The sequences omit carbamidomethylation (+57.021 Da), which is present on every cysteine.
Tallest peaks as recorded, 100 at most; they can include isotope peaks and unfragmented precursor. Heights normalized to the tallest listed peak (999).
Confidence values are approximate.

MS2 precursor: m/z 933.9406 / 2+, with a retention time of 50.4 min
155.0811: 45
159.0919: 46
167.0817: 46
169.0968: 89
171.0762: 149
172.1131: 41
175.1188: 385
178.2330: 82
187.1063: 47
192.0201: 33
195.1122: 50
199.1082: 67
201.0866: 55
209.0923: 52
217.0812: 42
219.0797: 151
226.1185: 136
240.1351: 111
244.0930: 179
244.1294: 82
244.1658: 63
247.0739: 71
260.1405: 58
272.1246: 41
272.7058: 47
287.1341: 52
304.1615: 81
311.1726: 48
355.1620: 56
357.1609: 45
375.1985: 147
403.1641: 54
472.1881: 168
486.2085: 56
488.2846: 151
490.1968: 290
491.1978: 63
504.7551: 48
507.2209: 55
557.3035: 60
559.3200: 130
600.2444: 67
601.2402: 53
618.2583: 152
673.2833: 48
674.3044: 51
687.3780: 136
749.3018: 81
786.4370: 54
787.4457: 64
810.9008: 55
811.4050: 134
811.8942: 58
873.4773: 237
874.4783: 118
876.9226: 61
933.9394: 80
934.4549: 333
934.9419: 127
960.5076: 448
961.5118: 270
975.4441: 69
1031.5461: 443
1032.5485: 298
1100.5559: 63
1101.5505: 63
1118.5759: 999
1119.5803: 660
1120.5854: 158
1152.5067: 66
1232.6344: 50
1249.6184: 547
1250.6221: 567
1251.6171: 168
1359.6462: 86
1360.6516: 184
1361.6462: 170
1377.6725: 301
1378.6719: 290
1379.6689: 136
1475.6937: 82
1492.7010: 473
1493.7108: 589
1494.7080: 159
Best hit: DMKDQMSASSVQALAER
Match probability: 99%
Formula: C74H127N23O29S2; Precursor error: +2.9 ppm; Explained intensity: 70%; Bonds covered: 14 of 16; Protein's organism: Mus musculus
Annotated peaks:
175.1188 → y1
304.1615 → y2
375.1985 → y3
488.2846 → y4
559.3200 → y5
687.3780 → y6
786.4370 → y7
873.4773 → y8
960.5076 → y9
1031.5461 → y10
1118.5759 → y11
1249.6184 → y12
1377.6725 → y13
810.9008 → y15++
247.0739 → b2
490.1968 → b4
618.2583 → b5
749.3018 → b6
287.1341 → y2-NH3
1100.5559 → y11-H2O
1360.6516 → y13-NH3
1475.6937 → y14-NH3
357.1609 → b3-H2O
472.1881 → b4-H2O
600.2444 → b5-H2O
219.0797 → a2
933.9394 → precursor++
169.0968 → SV-H2O internal
187.1063 → SV internal
201.0866 → AE internal
244.0930 → DQ internal
244.1294 → KD internal
260.1405 → MK internal
491.1978 → b4 isotope
874.4783 → y8 isotope
961.5118 → y9 isotope
1032.5485 → y10 isotope
1101.5505 → y11-H2O isotope
1119.5803 → y11 isotope
1120.5854 → y11 2nd isotope
1250.6221 → y12 isotope
1251.6171 → y12 2nd isotope
1361.6462 → y13-NH3 isotope
1378.6719 → y13 isotope
1379.6689 → y13 2nd isotope

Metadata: Taxon: Mus musculus. Proteolysis: trypsin. The peptide ions were fragmented by HCD; the mass spectrometer was Orbitrap Fusion Lumos.